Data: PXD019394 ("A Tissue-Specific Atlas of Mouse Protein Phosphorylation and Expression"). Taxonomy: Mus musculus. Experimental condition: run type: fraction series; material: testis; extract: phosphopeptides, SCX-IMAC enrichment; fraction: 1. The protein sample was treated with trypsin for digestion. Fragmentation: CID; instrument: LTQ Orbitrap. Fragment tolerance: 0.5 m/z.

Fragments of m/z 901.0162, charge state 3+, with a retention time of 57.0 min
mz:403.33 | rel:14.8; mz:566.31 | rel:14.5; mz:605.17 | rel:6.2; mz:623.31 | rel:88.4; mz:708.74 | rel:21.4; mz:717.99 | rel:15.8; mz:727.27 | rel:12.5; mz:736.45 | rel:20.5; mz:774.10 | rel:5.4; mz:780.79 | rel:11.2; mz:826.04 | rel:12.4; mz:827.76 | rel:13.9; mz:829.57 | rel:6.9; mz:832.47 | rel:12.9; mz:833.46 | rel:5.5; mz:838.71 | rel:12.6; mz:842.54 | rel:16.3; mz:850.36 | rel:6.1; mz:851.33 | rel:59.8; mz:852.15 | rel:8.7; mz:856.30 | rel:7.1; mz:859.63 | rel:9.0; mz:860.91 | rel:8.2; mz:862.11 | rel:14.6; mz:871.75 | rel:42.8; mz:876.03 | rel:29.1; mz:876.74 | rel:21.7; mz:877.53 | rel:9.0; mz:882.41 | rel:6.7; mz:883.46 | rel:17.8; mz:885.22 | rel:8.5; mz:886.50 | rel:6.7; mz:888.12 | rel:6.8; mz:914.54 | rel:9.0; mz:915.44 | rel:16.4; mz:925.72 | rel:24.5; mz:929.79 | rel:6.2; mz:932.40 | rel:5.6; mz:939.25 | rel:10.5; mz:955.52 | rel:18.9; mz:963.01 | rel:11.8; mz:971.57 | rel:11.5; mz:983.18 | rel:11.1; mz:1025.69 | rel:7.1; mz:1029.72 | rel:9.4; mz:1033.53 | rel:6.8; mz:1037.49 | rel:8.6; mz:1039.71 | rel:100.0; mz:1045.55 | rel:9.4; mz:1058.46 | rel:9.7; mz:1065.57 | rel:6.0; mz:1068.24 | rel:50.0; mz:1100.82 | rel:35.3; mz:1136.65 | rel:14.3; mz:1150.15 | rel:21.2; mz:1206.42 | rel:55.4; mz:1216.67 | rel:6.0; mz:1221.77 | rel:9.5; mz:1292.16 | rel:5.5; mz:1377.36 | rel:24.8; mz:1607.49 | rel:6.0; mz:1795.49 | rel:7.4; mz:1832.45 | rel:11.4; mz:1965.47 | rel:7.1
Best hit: GLAVAGGGES[Phospho]S[Phospho]DSEDDGWDIGYLDR (60%); else GLAVAGGGES[Phospho]SDS[Phospho]EDDGWDIGYLDR (25%); else GLAVAGGGESS[Phospho]DS[Phospho]EDDGWDIGYLDR (10%)
Same sequence; the site is what is uncertain.
Taxon: Mus musculus
Annotated peaks (best match):
m/z 403.33: y3
m/z 566.31: y4
m/z 623.31: y5
m/z 727.27: y12++
m/z 736.45: y6
m/z 851.33: y7
m/z 852.15: y7 isotope
m/z 876.74: b18-H3PO4++
m/z 925.72: b18++
m/z 983.18: b19++
m/z 1037.49: y8
m/z 1039.71: b20++ or y18-H3PO4++
m/z 1068.24: b21++ or y19-H3PO4++
m/z 1100.82: b22-H3PO4++
m/z 1136.65: y20-H2O++
m/z 1150.15: b22++
m/z 1206.42: b23++
m/z 1377.36: b14
m/z 1607.49: b16
m/z 1965.47: b19